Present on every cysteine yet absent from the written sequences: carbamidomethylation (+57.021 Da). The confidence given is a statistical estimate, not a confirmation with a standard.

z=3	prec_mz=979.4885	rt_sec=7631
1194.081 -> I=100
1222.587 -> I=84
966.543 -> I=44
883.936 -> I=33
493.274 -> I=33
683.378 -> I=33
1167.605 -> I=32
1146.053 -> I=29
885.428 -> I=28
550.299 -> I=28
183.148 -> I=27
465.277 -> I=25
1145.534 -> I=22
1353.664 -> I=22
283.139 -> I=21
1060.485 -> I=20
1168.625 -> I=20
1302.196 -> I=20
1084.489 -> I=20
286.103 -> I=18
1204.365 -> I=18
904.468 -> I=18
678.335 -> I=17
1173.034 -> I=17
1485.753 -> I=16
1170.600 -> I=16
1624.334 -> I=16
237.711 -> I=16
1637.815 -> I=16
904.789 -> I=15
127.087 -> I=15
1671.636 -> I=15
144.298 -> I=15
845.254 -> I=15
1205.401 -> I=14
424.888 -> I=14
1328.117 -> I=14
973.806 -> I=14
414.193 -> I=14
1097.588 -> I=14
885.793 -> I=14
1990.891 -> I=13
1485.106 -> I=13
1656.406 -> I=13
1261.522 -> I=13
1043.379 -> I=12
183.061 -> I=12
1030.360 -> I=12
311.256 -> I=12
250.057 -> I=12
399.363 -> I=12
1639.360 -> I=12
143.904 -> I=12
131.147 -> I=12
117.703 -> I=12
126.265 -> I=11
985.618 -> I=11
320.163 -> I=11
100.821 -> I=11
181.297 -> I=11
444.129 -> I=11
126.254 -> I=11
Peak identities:
683.378,y_7
966.543,y_10 +P[Oxidation]GL
1167.605,y_13 +GGS
1353.664,y_15 +GE
883.936,y_19++
1194.081,y_26++
1222.587,y_27++ +G
283.139,b_4
493.274,b_6 +PI
550.299,b_7 +G
1170.600,b_14
885.428,b_20++
127.087,a_2
973.806,parent-NH3+++
286.103,int P[Oxidation]GD
Leading candidate: GPAGPIGPP[Oxidation]GPAGQP[Oxidation]GDKGEGGSP[Oxidation]GLP[Oxidation]GIAGPR
P(correct): 30%
Observed mass: 2935.444 Da

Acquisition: The sample was digested using trypsin. Instrument = LTQ Orbitrap Velos.